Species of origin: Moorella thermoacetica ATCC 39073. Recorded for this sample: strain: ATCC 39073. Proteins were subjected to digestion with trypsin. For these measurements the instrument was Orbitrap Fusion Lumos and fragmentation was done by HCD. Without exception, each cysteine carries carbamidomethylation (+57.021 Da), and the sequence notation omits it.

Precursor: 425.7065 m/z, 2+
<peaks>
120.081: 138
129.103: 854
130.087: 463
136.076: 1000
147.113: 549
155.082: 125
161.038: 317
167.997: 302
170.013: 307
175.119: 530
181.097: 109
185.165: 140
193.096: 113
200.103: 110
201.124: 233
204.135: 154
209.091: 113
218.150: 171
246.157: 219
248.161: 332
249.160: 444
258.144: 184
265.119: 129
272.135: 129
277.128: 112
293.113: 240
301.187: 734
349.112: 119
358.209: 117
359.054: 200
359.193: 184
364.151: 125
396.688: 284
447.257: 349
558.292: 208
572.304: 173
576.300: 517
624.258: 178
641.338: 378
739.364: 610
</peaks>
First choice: ENANFQK
Chance of being right: 0.60
What each peak is: 129.103 -> y(1)-H2O, 147.113 -> y(1), 130.087 -> y(1)-NH3, 258.144 -> y(2)-NH3, 120.081 -> F immonium